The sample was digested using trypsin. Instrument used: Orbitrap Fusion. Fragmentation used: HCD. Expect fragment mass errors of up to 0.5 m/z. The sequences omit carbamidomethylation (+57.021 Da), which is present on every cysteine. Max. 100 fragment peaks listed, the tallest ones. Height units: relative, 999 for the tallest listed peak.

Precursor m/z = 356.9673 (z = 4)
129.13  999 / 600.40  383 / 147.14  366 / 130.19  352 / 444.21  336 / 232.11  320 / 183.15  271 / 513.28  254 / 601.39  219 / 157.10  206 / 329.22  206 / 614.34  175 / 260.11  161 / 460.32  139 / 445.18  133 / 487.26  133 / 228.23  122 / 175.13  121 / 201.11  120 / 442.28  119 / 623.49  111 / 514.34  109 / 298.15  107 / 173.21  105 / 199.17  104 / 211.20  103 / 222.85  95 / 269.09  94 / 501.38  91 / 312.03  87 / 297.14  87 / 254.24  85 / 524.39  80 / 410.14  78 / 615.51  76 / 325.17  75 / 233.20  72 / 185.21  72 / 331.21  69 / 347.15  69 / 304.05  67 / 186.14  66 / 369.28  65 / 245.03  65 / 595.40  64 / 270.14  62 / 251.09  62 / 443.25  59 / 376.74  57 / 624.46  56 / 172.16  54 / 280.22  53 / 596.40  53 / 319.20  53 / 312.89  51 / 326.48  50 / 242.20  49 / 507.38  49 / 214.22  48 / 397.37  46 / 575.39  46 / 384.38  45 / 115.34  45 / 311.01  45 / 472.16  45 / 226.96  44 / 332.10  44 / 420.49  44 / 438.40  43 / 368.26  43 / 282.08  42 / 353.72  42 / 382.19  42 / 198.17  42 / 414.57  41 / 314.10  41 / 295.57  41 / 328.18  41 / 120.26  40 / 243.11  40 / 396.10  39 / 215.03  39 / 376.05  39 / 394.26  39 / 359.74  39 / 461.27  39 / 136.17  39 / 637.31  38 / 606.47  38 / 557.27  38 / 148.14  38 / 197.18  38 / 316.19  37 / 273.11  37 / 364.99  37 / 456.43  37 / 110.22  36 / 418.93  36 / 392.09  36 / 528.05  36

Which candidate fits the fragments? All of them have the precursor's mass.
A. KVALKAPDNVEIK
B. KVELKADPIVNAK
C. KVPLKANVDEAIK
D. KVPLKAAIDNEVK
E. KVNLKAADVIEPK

It's C: KVPLKANVDEAIK.

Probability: 99%
Peak identities: y1-18 at 129.13 | y1 at 147.14 | b2-17 at 211.20 | b2 at 228.23 | y2 at 260.11 | b3 at 325.17 | y3 at 331.21 | b4 at 438.40 | y4-18 at 442.28 | y4 at 460.32 | y4 iso1 at 461.27 | y5 at 575.39